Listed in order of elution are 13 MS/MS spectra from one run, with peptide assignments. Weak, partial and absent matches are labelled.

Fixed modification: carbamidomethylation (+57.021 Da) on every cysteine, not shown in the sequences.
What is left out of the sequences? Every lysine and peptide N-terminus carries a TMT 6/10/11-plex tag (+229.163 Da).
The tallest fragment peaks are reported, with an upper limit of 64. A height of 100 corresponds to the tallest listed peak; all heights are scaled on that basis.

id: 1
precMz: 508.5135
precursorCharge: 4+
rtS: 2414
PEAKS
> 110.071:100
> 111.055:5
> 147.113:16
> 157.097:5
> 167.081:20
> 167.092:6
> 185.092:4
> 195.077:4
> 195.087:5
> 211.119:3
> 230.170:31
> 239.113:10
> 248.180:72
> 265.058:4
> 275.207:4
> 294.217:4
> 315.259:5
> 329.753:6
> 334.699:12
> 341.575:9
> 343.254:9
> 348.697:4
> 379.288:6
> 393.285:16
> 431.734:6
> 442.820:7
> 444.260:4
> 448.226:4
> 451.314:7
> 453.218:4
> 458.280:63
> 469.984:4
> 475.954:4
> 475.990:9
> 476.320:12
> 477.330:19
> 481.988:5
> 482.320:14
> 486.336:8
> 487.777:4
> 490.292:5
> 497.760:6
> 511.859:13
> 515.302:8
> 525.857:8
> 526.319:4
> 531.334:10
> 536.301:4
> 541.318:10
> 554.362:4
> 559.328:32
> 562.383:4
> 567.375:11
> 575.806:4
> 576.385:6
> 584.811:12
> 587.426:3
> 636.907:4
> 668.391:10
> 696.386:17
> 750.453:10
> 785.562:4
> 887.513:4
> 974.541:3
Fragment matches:
110.07,immonium H
230.17,tag ion
315.26,a1
343.25,b1
348.70,b4++
431.73,b6-H3PO4++
444.26,y6++
458.28,b2
487.78,y7++
531.33,a3
536.30,y8++
541.32,b3-H2O
559.33,b3
576.39,y3
668.39,a4
696.39,b4
750.45,y5
887.51,y6
974.54,y7
Putative peptide: IDTHPS[Phospho]PSHSSTVK 99%
Mods: phosphorylation on S6
Explained intensity: 46%
Source protein: THO complex subunit 2 (THOC2, Q8NI27)
Taxon: Homo sapiens

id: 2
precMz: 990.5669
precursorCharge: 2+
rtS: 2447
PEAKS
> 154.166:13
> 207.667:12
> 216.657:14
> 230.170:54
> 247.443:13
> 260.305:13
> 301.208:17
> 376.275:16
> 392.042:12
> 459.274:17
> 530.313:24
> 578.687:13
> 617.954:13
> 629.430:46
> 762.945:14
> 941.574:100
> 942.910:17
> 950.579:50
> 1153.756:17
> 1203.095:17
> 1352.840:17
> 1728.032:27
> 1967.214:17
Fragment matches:
230.17,tag ion
301.21,b1
376.28,y1
459.27,b3
530.31,b4
629.43,y3
941.57,precursor-H3PO4++
1352.84,y8-H3PO4
Putative peptide: AASAPAKES[Phospho]PRK 90%
Mods: phosphorylation on S9
Explained intensity: 52%
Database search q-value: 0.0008
Source protein: Treacle protein (TCOF1, Q13428)
Taxon: Homo sapiens

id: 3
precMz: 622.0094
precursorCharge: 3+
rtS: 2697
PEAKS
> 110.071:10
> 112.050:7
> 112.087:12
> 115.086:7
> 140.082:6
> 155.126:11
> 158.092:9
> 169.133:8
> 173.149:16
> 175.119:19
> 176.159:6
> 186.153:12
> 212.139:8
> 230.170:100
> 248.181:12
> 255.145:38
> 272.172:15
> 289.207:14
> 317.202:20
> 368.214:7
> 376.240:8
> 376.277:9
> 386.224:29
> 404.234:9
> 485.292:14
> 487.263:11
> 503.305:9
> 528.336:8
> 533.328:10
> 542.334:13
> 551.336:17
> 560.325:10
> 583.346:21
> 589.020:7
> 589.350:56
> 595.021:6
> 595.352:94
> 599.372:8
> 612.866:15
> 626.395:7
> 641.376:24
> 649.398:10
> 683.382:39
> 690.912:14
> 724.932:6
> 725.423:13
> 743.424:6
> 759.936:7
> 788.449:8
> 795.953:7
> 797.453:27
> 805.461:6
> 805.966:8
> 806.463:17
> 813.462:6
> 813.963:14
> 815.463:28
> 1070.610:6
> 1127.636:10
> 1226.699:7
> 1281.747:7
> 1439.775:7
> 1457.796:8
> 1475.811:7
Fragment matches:
112.09,immonium R-NH3
158.09,y1-NH3
175.12,y1
230.17,tag ion
255.15,y2-NH3
272.17,y2
289.21,a1
317.20,b1
386.22,b2-H3PO4
485.29,b3-H3PO4
487.26,y4
542.33,b7-H3PO4++
589.35,precursor-H3PO4+++
599.37,int(GPSK)
612.87,y9++
641.38,y10++
683.38,y6
690.91,y11++
725.42,y12-H3PO4++
1281.75,y10
Putative peptide: SS[Phospho]VGPSKPVSQPR 75%; or SSVGPS[Phospho]KPVSQPR 25%
Source protein: Spindlin-1 (SPIN1, Q9Y657)
Taxon: Homo sapiens

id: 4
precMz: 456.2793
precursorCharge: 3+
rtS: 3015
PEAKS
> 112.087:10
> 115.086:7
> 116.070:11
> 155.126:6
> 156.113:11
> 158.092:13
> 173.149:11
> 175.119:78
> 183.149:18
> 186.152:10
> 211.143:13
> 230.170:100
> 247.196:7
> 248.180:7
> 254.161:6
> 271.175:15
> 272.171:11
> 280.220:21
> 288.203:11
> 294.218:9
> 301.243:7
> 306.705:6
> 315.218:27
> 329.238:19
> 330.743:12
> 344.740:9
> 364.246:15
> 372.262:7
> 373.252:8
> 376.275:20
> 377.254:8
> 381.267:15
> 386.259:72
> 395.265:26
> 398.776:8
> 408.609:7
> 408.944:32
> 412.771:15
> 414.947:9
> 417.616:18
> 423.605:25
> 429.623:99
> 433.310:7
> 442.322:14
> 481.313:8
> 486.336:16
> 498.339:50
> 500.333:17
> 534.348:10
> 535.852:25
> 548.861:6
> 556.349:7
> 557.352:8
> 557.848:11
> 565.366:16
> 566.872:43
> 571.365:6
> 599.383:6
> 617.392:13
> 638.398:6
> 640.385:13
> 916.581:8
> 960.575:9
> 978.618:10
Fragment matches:
112.09,immonium R-NH3
158.09,y1-NH3
175.12,y1
230.17,tag ion
271.18,y2-NH3
288.20,y2
294.22,b1++
344.74,b2++
386.26,b3-H3PO4++
481.31,y4-NH3
498.34,y4
Putative peptide: KTT[Phospho]PILR 80%; or KT[Phospho]TPILR 15%
Source protein: Condensin complex subunit 1 (NCAPD2, Q15021)
Taxon: Homo sapiens

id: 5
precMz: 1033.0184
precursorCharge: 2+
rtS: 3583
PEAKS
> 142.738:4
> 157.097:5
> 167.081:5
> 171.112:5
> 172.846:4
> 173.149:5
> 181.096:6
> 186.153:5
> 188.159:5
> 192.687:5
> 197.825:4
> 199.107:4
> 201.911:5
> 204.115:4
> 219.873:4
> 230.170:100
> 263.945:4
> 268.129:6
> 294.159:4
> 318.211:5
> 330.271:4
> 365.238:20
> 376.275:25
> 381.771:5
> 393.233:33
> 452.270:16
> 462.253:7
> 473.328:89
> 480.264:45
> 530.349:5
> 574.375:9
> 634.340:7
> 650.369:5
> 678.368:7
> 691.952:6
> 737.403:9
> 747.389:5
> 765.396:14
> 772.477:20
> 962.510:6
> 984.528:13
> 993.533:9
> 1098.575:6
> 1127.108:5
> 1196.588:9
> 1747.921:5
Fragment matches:
171.11,int(PT-CO)
181.10,int(PT-H2O)
199.11,int(PT)
230.17,tag ion
365.24,a1
376.28,y1
393.23,b1
452.27,a2
462.25,b2-H2O
473.33,y2
480.26,b2
574.38,y3
650.37,a4
678.37,b4
737.40,a5
747.39,b5-H2O
765.40,b5
772.48,y5
Putative peptide: YSPTSPTYS[Phospho]PTTPK 80%; or YSPTSPT[Phospho]YSPTTPK 15%
Source protein: DNA-directed RNA polymerase II subunit RPB1 (POLR2A, P24928)
Taxon: Homo sapiens

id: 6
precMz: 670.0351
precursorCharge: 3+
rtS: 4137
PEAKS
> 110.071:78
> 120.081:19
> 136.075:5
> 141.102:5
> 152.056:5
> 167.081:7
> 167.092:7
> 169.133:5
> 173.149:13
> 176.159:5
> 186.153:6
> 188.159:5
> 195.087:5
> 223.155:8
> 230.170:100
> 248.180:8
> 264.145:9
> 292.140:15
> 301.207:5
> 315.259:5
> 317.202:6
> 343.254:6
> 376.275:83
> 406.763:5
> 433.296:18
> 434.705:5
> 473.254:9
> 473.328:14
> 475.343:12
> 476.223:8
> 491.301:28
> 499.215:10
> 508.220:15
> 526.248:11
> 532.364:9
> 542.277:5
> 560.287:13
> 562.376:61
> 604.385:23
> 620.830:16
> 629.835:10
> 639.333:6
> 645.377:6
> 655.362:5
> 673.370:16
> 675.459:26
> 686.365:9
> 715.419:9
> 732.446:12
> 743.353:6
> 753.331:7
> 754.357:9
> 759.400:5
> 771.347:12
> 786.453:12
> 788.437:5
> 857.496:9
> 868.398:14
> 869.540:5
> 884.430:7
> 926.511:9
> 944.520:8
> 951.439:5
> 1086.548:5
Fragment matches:
110.07,immonium H
167.09,int(GH-CO)
195.09,int(GH)
230.17,tag ion
292.14,int(PGH)
317.20,b1
376.28,y1
406.76,y5++
473.25,b3-H3PO4
475.34,y2
560.29,b4-H3PO4
562.38,y3
673.37,b5-H3PO4
675.46,y4
743.35,a5
753.33,b5-H2O
771.35,b5
786.45,b6-H3PO4
857.50,b7-H3PO4
869.54,y6
884.43,b6
944.52,b8-H3PO4
Putative peptide: SSS[Phospho]SLLASPGHISVK 55%; or SS[Phospho]SSLLASPGHISVK 35%; or SSSS[Phospho]LLASPGHISVK 10%
Source protein: Extended synaptotagmin-2 (ESYT2, A0FGR8)
Taxon: Homo sapiens

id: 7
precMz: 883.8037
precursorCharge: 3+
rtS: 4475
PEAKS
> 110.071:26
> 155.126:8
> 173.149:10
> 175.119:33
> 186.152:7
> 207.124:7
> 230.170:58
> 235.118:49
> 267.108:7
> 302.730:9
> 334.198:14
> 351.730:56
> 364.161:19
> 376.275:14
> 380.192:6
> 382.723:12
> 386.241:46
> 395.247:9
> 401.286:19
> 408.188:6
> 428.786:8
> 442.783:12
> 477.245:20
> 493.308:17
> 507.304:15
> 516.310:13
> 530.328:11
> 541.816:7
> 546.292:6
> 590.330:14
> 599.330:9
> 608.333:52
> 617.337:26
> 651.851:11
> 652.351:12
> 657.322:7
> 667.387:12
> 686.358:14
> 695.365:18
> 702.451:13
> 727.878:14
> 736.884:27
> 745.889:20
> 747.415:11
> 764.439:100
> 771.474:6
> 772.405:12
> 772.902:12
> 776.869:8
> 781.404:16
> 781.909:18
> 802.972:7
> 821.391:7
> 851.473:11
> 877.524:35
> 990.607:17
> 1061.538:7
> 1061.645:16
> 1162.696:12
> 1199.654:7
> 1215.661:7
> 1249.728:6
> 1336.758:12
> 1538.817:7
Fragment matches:
110.07,immonium H
175.12,y1
207.12,int(PH-CO)
230.17,tag ion
235.12,int(PH)
267.11,int(HE)
334.20,y5++
351.73,b2++
364.16,int(PHE)
380.19,int(HEL)
382.72,y6++
386.24,b3-H3PO4++
401.29,y3
442.78,b4-H3PO4++
477.25,int(IPHE)
507.30,b5-H3PO4++
530.33,y4
590.33,int(PHELI)
608.33,b7-H3PO4++
651.85,b8-H3PO4++
652.35,b8-H3PO4++ isotope
657.32,b7++
667.39,y5
695.37,b9-H3PO4++
702.45,b2
745.89,b10-H3PO4++
747.42,y6-NH3
764.44,y6
771.47,b3-H3PO4
781.40,b11-H3PO4++
781.91,b11-H3PO4++ isotope
821.39,b11-H2O++
877.52,y7
990.61,y8
1061.65,y9
1162.70,y10
1215.66,b7-H3PO4
1249.73,y11
1336.76,y12
1538.82,y14
Putative peptide: KDS[Phospho]LESDSSTAIIPHELIR 99%
Mods: phosphorylation on S3
Explained intensity: 76%
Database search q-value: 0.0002
Source protein: Suppressor of fused homolog (SUFU, Q9UMX1)
Taxon: Homo sapiens

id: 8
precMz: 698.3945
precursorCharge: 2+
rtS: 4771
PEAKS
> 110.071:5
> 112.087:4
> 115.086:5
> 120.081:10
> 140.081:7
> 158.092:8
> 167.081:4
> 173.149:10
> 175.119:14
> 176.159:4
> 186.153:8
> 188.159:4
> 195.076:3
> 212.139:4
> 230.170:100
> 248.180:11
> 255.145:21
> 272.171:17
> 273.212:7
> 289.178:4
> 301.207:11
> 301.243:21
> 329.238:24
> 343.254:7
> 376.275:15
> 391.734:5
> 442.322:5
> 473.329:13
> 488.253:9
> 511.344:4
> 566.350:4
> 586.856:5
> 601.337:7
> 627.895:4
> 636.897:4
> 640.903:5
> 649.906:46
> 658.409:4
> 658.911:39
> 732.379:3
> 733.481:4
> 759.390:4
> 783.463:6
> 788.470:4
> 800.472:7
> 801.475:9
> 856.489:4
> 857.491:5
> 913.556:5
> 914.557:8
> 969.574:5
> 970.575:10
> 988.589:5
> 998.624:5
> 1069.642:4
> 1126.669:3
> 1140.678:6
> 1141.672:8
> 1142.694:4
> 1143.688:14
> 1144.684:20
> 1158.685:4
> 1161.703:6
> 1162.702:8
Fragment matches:
112.09,immonium R-NH3
158.09,y1-NH3
175.12,y1
230.17,tag ion
255.15,y2-NH3
272.17,y2
301.24,a1
329.24,b1
442.32,b2
511.34,b3-H3PO4
800.47,b6-H3PO4
856.49,y8-H3PO4
913.56,b7-H3PO4
969.57,y9-H3PO4
Putative peptide: VLS[Phospho]STTLLPR 80%; or VLSS[Phospho]TTLLPR 10%; or VLSST[Phospho]TLLPR 5%; or VLSSTT[Phospho]LLPR 5%
Source protein: Paralemmin-1 (PALM, O75781)
Taxon: Homo sapiens

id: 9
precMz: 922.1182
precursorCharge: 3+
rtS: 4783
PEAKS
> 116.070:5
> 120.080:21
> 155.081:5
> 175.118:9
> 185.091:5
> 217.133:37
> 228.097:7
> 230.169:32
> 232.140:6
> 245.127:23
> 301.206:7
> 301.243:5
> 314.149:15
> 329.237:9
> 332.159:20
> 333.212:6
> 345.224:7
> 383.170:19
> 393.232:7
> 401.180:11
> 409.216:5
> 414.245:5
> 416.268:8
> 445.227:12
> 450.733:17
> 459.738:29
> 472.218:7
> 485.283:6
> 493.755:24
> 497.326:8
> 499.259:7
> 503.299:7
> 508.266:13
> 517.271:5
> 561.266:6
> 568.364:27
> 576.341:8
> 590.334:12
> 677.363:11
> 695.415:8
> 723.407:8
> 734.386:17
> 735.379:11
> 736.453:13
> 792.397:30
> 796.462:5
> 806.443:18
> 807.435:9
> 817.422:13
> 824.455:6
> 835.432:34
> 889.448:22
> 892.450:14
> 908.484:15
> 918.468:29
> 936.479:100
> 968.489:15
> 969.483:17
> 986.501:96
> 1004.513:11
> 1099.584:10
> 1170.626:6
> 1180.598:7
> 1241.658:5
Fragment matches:
120.08,immonium F
155.08,int(PG)
175.12,y1
217.13,int(PF-CO)
230.17,tag ion
232.14,y2
245.13,int(PF)
301.24,a1
314.15,int(PFS-H2O)
329.24,b1
332.16,int(PFS)
345.22,y3
414.25,y4-H3PO4
416.27,b2
445.23,y9-H3PO4++
493.76,y10-H3PO4++
503.30,b3
561.27,int(PFSSAA)
590.33,b4
677.36,b5
734.39,b6
735.38,y7-H3PO4
792.40,y8-H3PO4
807.44,a7
817.42,b7-H2O
835.43,b7
889.45,precursor-H3PO4+++
908.48,a8
918.47,b8-H2O
936.48,b8
986.50,y10-H3PO4
1099.58,y11-H3PO4
1170.63,y12-H3PO4
1180.60,b10
1241.66,y13-H3PO4
Putative peptide: VSSSSGTTPFSSAAALPPGSYAS[Phospho]LGR 98%
Mods: phosphorylation on S23
Explained intensity: 68%
Source protein: CLIP-associating protein 1 (CLASP1, Q7Z460)
Taxon: Homo sapiens

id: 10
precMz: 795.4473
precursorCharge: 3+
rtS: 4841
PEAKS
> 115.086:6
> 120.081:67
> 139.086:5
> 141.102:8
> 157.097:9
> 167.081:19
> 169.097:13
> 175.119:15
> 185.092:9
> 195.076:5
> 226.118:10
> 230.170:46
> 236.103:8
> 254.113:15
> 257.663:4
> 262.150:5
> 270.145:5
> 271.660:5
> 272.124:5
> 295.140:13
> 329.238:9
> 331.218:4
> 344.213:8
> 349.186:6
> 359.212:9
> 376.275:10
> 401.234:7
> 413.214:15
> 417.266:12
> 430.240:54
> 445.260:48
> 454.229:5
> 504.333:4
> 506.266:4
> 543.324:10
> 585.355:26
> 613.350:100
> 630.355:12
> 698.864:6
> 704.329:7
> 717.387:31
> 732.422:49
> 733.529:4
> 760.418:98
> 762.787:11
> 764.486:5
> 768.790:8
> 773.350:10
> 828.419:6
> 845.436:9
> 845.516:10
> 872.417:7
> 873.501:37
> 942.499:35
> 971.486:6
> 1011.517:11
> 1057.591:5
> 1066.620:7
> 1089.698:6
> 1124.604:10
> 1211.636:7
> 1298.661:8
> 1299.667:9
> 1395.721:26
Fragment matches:
230.17,tag ion
331.22,a1
359.21,b1
376.28,y1
704.33,b4
733.53,y2
762.79,precursor-H3PO4+++
773.35,b5-H3PO4
872.42,b6-H3PO4
971.49,b7-H3PO4
1089.70,y5
Putative peptide: EETDS[Phospho]VVLIENLKK 85%; or EET[Phospho]DSVVLIENLKK 5%
Mods: phosphorylation on S5
Explained intensity: 11%
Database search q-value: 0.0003
Source protein: Interleukin-13 receptor subunit alpha-1 (IL13RA1, P78552)
Taxon: Homo sapiens

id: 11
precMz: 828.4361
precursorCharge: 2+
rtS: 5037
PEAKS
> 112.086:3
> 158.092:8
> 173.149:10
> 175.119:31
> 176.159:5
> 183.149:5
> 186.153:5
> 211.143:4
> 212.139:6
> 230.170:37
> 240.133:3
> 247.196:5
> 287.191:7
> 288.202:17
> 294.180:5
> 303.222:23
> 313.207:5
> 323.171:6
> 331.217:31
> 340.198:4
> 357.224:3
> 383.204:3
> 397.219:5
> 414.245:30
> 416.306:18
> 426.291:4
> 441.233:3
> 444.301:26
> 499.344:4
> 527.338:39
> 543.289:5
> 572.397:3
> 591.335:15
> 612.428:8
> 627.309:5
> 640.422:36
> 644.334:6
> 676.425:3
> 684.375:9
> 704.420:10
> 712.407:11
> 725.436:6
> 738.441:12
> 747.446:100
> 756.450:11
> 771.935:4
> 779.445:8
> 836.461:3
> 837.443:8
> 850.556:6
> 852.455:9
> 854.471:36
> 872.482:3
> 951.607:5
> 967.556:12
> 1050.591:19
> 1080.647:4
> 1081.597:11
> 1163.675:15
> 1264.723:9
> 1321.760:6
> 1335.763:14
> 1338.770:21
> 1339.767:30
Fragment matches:
112.09,immonium R-NH3
158.09,y1-NH3
175.12,y1
230.17,tag ion
288.20,y2
303.22,a1
331.22,b1
357.22,y3-H3PO4
414.25,y4-H3PO4
416.31,a2
426.29,b2-H2O
441.23,int(PLTE)
444.30,b2
527.34,b3-CH4SO
543.29,y5-H3PO4
591.34,b3
640.42,b4-CH4SO
644.33,y6-H3PO4
676.43,a4
704.42,b4
779.45,precursor-H3PO4++
850.56,b6-CH4SO
854.47,y8-H3PO4
951.61,b7-CH4SO
967.56,y9-H3PO4
1080.65,b8-CH4SO
Putative peptide: TLM[Oxidation]LPLTEGS[Phospho]LR 99%
Mods: oxidation on M3 and phosphorylation on S10
Explained intensity: 51%
Source protein: Mitoguardin 2 (MIGA2, Q7L4E1)
Taxon: Homo sapiens

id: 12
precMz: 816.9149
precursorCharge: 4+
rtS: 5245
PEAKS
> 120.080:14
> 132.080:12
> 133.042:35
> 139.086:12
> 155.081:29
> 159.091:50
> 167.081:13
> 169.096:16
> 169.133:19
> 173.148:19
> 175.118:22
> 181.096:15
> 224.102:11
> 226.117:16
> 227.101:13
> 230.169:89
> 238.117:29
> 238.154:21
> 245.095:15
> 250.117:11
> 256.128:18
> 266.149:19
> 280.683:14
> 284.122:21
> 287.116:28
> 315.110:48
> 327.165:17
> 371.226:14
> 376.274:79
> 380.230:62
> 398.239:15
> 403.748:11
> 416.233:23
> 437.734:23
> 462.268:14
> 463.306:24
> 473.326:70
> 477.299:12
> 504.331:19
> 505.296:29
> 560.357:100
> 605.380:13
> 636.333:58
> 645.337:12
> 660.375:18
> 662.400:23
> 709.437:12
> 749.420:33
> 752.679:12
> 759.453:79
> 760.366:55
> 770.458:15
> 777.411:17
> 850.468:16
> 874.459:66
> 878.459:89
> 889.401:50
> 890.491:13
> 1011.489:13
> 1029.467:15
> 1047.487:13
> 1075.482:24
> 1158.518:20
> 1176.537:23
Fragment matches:
133.04,immonium C(cam)
159.09,immonium W
230.17,tag ion
238.12,int(TPG-H2O)
256.13,int(TPG)
280.68,y3++
315.11,int(PGC)
327.17,int(PGTA)
376.27,y1
416.23,b2
437.73,y6++
463.31,y2
560.36,y3
645.34,b4
760.37,b5
777.41,y5
874.46,y6
889.40,b6
1047.49,a7
1075.48,b7
1158.52,b8-H2O
1176.54,b8
Putative peptide: ADTQDEWTPGTAVLTS[Phospho]PVLVPGCPSK 50%; or ADTQDEWTPGT[Phospho]AVLTSPVLVPGCPSK 20%; or ADTQDEWTPGTAVLT[Phospho]SPVLVPGCPSK 10%; or ADTQDEWT[Phospho]PGTAVLTSPVLVPGCPSK 10%
Source protein: Methyl-CpG-binding domain protein 1 (MBD1, Q9UIS9)
Taxon: Homo sapiens

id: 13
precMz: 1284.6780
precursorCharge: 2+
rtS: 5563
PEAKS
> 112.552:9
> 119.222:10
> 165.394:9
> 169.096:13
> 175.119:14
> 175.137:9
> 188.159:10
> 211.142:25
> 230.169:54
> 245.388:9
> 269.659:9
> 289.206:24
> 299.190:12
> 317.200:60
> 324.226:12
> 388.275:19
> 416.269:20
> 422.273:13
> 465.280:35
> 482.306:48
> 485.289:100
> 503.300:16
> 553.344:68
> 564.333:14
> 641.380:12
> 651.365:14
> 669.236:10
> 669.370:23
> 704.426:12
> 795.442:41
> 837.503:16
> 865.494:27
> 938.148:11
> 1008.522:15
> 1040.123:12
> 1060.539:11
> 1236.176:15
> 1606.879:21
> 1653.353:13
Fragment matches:
169.10,int(AP)
175.12,y1
211.14,int(PL)
230.17,tag ion
289.21,a1
317.20,b1
324.23,int(PLL)
388.28,a2
416.27,b2
465.28,y4-NH3
482.31,y4
485.29,b3-H2O
503.30,b3
553.34,y5
669.37,b5-H3PO4
795.44,y7
865.49,b7-H3PO4
Putative peptide: SVSPS[Phospho]PVPLLFQPDQNAPPIR 85%; or SVS[Phospho]PSPVPLLFQPDQNAPPIR 10%
Mods: phosphorylation on S5
Explained intensity: 69%
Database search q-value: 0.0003

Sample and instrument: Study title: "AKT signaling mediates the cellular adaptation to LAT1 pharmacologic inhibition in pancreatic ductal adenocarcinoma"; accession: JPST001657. Sample organism: Homo sapiens. Cell lysates digested, labelled with tandem mass tags, phosphopeptides enriched by immobilized metal affinity chromatography (stepwise elution fractions); LC-MS/MS on a Q Exactive with MS2-based TMT quantitation. The protease used was trypsin. Instrument for these spectra: Q Exactive.